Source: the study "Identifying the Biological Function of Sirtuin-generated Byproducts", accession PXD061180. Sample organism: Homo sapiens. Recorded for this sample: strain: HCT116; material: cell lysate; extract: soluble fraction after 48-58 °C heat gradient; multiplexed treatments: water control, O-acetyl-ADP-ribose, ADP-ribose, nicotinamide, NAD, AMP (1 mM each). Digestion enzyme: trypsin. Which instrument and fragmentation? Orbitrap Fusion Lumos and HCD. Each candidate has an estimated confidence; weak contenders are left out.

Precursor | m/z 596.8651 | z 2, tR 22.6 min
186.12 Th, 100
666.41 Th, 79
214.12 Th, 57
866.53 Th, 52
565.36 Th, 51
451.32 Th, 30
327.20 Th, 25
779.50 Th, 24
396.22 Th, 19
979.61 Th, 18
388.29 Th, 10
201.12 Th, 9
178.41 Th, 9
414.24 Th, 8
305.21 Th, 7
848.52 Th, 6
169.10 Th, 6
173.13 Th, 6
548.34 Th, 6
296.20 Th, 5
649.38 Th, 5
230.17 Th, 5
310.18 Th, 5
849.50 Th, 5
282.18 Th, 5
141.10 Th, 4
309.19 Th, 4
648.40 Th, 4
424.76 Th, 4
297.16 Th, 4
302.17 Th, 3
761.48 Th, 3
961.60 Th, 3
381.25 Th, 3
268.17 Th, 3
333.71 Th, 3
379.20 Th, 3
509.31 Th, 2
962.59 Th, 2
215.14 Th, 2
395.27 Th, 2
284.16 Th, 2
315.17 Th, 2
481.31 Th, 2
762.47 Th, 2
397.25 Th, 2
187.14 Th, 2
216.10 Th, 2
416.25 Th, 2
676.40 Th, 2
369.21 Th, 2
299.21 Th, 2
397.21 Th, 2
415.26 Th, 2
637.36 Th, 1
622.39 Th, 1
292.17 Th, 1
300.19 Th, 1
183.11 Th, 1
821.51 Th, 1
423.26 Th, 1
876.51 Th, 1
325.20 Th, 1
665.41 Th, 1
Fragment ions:
- y1 +K(tmtpro), 451.32
- y2 +N, 565.36
- y3 +T, 666.41
- y4 +L, 779.50
- y5 +S, 866.53
- y6 +L, 979.61
- b2 +NV, 214.12
- b3 +L, 327.20
- b4 +S, 414.24
- y2-17, 548.34
- y3-18, 648.40
- y3-17, 649.38
- y4-18, 761.48
- y4-17, 762.47
- y4-18^2, 381.25
- y5-18, 848.52
- y5-17, 849.50
- y5-18^2, 424.76
- y6-18, 961.60
- y6-17, 962.59
- y6-18^2, 481.31
- b3-18, 309.19
- b3-17, 310.18
- b4-18, 396.22
- b4-17, 397.21
- b5-18, 509.31
- a2, 186.12
- a3, 299.21
- int. LS-28, 173.13
- int. LS-18, 183.11
- int. LT-28, 187.14
- int. LS, 201.12
- int. LT, 215.14
- int. TN, 216.10
- int. VLS-18, 282.18
- int. SLT-18, 284.16
- int. VLS, 300.19
- int. SLT, 302.17
- int. LSLT, 415.26
- whole tag, 305.21
Peptide candidates:
1) NVLSLTNK(tmtpro) | 99%
Molecular formula: C46[13C]7H94N12[15N]2O16
Theoretical neutral mass: 1191.7148 Da
Matched intensity: 89%
Backbone bonds with an ion: 6 of 7
Protein: Integrin beta-1 (ITGB1, P05556)
Location: 221-228
Taxon: Homo sapiens